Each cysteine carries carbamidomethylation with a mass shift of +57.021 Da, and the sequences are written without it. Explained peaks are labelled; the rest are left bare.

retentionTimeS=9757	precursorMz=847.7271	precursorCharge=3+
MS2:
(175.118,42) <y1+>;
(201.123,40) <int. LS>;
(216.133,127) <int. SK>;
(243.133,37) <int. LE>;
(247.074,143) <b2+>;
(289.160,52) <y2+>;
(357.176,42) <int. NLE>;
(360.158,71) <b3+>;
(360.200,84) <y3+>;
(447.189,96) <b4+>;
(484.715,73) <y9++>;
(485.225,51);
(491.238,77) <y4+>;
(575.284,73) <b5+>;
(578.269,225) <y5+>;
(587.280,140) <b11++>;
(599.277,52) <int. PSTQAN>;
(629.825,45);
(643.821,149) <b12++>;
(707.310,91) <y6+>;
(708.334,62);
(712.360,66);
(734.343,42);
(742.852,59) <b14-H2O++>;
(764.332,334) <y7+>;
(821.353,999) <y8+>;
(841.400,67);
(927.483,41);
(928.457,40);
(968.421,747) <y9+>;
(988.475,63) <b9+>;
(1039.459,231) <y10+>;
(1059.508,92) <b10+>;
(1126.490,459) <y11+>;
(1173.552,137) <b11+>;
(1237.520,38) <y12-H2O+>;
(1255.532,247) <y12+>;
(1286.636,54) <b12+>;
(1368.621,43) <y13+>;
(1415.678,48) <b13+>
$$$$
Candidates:
- MDLSKPSTQANLESAFGGESMANR: 99%
PTMs: none
Cleavages seen: 19 of 23
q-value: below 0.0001
Neutral mass: 2540.159 Da

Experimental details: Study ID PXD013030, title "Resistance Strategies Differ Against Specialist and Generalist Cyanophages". Recorded for this sample: organism: Synechococcus; treatment: cyanophage infection. Protein digestion was performed with trypsin. Fragmentation by HCD; spectra measured on Q Exactive.